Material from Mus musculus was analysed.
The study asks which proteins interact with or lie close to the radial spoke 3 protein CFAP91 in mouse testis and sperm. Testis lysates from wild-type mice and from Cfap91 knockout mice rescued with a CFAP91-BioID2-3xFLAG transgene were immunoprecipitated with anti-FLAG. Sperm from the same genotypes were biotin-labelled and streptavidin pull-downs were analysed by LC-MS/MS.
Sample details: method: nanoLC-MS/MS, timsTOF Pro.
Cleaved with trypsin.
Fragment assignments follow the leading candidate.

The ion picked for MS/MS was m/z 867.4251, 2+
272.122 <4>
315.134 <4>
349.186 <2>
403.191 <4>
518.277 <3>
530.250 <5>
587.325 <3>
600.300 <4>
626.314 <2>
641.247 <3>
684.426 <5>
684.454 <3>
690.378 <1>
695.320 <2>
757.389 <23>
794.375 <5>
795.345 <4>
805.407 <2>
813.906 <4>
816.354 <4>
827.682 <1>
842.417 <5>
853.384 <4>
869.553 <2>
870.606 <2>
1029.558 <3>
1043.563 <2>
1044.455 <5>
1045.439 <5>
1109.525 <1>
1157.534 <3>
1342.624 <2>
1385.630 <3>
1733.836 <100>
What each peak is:
349.186  b2
690.378  b5
757.389  y12++
794.375  b12++
805.407  b6
842.417  y6
1044.455  y8
1157.534  y9
1733.836  precursor
Interpretation: (cam)-YKDIIDSFYQEQK
Assignment confidence: probable
PTMs: carbamidomethylation on the N-terminus
Elemental formula: C79H116N18O26
Calculated monoisotopic mass: 1732.8308 Da
Intensity explained: 65%
Species: Mus musculus
Stretches of unproven order: D3-I4, F8-Q12